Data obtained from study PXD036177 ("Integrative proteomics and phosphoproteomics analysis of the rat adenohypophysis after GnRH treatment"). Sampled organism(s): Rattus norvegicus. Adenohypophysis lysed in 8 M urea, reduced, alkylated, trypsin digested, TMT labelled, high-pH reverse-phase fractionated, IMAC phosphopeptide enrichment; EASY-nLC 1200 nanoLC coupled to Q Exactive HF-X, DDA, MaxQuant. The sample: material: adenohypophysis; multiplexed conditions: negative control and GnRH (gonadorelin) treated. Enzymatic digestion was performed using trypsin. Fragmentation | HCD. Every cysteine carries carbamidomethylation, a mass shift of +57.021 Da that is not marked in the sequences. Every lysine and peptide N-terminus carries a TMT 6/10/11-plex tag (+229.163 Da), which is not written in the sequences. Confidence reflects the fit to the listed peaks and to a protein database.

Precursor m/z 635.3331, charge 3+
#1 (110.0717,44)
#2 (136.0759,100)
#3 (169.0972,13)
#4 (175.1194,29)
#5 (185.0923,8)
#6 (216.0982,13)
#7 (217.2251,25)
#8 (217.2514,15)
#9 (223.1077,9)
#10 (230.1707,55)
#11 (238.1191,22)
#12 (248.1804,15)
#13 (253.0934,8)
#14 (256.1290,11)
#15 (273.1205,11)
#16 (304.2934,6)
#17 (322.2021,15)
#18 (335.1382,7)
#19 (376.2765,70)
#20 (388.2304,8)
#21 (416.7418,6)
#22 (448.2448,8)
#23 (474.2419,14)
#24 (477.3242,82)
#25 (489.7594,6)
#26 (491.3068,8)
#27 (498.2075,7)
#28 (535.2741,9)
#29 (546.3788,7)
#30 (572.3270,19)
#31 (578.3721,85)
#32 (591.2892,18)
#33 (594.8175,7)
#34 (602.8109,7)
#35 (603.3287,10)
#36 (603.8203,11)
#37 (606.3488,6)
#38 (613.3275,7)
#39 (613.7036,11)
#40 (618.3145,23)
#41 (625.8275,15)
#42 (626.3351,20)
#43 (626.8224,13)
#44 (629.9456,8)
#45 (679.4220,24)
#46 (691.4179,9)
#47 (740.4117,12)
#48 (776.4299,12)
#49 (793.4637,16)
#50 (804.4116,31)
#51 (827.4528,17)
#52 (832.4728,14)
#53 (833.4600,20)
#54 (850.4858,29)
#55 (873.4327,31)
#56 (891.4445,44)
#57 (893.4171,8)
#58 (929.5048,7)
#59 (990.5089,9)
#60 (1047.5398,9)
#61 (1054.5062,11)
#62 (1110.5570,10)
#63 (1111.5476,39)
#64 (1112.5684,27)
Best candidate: M(ox)ASTPASYGNTTTK
Reliability: 99%
Mods: oxidation on M1
Elemental formula: C75[13C]8H136N18[15N]2O28S
Mass error: +0.6 ppm
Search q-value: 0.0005
Protein match: Sec1 family domain-containing protein 1 (Scfd1, Q62991)
Residues: 497-510
Explained peaks:
#1 (110.0717,44) (none)
#2 (136.0759,100) (Imm-Y)
#3 (169.0972,13) (int. PA)
#4 (175.1194,29) (none)
#5 (185.0923,8) (none)
#6 (216.0982,13) (int. NT)
#7 (217.2251,25) (none)
#8 (217.2514,15) (none)
#9 (223.1077,9) (none)
#10 (230.1707,55) (cleaved tag)
#11 (238.1191,22) (int. PAS-H2O)
#12 (248.1804,15) (none)
#13 (253.0934,8) (none)
#14 (256.1290,11) (int. PAS)
#15 (273.1205,11) (int. GNT)
#16 (304.2934,6) (none)
#17 (322.2021,15) (none)
#18 (335.1382,7) (int. YGN)
#19 (376.2765,70) (y1)
#20 (388.2304,8) (y5-H2O^2)
#21 (416.7418,6) (y6-H2O^2)
#22 (448.2448,8) (b2)
#23 (474.2419,14) (none)
#24 (477.3242,82) (y2)
#25 (489.7594,6) (none)
#26 (491.3068,8) (none)
#27 (498.2075,7) (none)
#28 (535.2741,9) (b3)
#29 (546.3788,7) (none)
#30 (572.3270,19) (b4-CH4SO)
#31 (578.3721,85) (y3)
#32 (591.2892,18) (none)
#33 (594.8175,7) (none)
#34 (602.8109,7) (none)
#35 (603.3287,10) (none)
#36 (603.8203,11) (none)
#37 (606.3488,6) (none)
#38 (613.3275,7) (none)
#39 (613.7036,11) (none)
#40 (618.3145,23) (b4-H2O)
#41 (625.8275,15) (y10-H2O^2)
#42 (626.3351,20) (y10-NH3^2)
#43 (626.8224,13) (none)
#44 (629.9456,8) (none)
#45 (679.4220,24) (y4)
#46 (691.4179,9) (none)
#47 (740.4117,12) (b6-CH4SO)
#48 (776.4299,12) (y5-NH3)
#49 (793.4637,16) (y5)
#50 (804.4116,31) (b6)
#51 (827.4528,17) (b7-CH4SO)
#52 (832.4728,14) (y6-H2O)
#53 (833.4600,20) (y6-NH3)
#54 (850.4858,29) (y6)
#55 (873.4327,31) (b7-H2O)
#56 (891.4445,44) (b7)
#57 (893.4171,8) (none)
#58 (929.5048,7) (none)
#59 (990.5089,9) (b8-CH4SO)
#60 (1047.5398,9) (b9-CH4SO)
#61 (1054.5062,11) (b8)
#62 (1110.5570,10) (none)
#63 (1111.5476,39) (none)
#64 (1112.5684,27) (none)